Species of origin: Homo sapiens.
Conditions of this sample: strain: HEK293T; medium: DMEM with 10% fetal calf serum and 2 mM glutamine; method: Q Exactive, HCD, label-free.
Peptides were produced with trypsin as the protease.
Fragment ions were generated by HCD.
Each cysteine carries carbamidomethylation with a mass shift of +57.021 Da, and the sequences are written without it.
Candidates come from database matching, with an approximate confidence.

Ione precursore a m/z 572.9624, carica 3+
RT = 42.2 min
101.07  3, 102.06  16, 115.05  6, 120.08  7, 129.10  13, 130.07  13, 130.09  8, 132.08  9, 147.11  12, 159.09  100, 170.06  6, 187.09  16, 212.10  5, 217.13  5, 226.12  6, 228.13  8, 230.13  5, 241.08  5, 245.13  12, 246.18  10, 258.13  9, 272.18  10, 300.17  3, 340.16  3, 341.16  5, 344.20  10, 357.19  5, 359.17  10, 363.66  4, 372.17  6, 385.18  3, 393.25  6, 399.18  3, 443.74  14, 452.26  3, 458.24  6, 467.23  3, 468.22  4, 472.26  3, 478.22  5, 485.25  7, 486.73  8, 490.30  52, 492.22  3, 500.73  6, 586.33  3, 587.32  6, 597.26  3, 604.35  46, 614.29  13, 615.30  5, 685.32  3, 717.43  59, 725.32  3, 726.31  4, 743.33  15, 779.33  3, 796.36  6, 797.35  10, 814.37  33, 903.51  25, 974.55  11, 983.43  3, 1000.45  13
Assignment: GGNKQEEAWINPFVK
Chance of being right: 99%
Could also be: none
Chemical formula: C78H117N21O23; Mass error: +1.3 ppm; Share of listed intensity explained: 88%; Bonds covered: 12 of 14; Organism: Homo sapiens; Observed mass: 1715.865 Da; Stretches of unproven order: N3-K4
Fragment matches:
101.07  3 [immonium Q], 102.06  16 [immonium E], 115.05  6 [b2], 120.08  7 [immonium F], 129.10  13 [y1-H2O], 130.07  13 [n/a], 130.09  8 [y1-NH3], 132.08  9 [n/a], 147.11  12 [y1], 159.09  100 [immonium W], 170.06  6 [n/a], 187.09  16 [n/a], 212.10  5 [int NP], 217.13  5 [int PF-CO], 226.12  6 [n/a], 228.13  8 [int IN], 230.13  5 [int AW-CO], 241.08  5 [n/a], 245.13  12 [int PF], 246.18  10 [y2], 258.13  9 [int AW], 272.18  10 [int WI-CO], 300.17  3 [int WI], 340.16  3 [b4-NH3], 341.16  5 [n/a], 344.20  10 [int PFV], 357.19  5 [b4], 359.17  10 [int NPF], 363.66  4 [b7-NH3++], 372.17  6 [b7++], 385.18  3 [n/a], 393.25  6 [y3], 399.18  3 [b8-NH3++], 443.74  14 [y7-NH3++], 452.26  3 [y7++], 458.24  6 [int NPFV], 467.23  3 [b5-H2O], 468.22  4 [b5-NH3], 472.26  3 [int INPF], 478.22  5 [n/a], 485.25  7 [b5], 486.73  8 [n/a], 490.30  52 [y4], 492.22  3 [b9-NH3++], 500.73  6 [b9++], 586.33  3 [n/a], 587.32  6 [y5-NH3], 597.26  3 [b6-NH3], 604.35  46 [y5], 614.29  13 [b6], 615.30  5 [n/a], 685.32  3 [n/a], 717.43  59 [y6], 725.32  3 [b7-H2O], 726.31  4 [b7-NH3], 743.33  15 [b7], 779.33  3 [n/a], 796.36  6 [b8-H2O], 797.35  10 [b8-NH3], 814.37  33 [b8], 903.51  25 [y7], 974.55  11 [y8], 983.43  3 [b9-NH3], 1000.45  13 [b9]